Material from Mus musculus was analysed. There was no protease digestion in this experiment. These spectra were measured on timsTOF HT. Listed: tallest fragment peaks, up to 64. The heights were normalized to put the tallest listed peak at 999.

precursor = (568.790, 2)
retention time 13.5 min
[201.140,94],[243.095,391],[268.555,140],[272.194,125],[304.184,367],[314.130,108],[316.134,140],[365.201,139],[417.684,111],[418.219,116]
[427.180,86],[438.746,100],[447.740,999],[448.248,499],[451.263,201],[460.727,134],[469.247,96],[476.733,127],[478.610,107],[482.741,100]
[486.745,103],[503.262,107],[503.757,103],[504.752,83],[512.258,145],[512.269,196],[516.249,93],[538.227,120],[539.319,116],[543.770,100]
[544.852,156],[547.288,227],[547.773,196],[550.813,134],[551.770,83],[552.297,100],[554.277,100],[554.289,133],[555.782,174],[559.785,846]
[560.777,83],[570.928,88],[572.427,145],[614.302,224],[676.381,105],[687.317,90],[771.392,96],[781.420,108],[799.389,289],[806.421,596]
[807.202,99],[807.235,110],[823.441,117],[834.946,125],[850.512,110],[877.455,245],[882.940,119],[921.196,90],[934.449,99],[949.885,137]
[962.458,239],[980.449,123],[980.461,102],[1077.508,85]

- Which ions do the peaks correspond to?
  243.10 → b2
304.18 → y4^2
314.13 → b3
438.75 → y7-18^2
447.74 → y7^2
451.26 → y3
503.26 → y8-18^2
503.76 → y8-17^2
512.27 → y8^2
559.79 → parent-18^2
771.39 → a7
799.39 → b7
806.42 → y6-17
823.44 → y6
877.46 → y7-17
962.46 → b8

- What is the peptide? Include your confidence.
  [Acetyl]-AEASERLYR (99%)

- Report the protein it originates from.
  Poly [ADP-ribose] polymerase 1 (Parp1, P11103), residues 2 to 10.

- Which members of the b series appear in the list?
  b2, b3, b7 and b8.

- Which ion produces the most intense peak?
  For m/z 447.740, the assignment is y7^2: the last 7 residues (ASERLYR), charge 2+.

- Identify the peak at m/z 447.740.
  Peak m/z 447.740 -> y7^2: the last 7 residues (ASERLYR), charge 2+.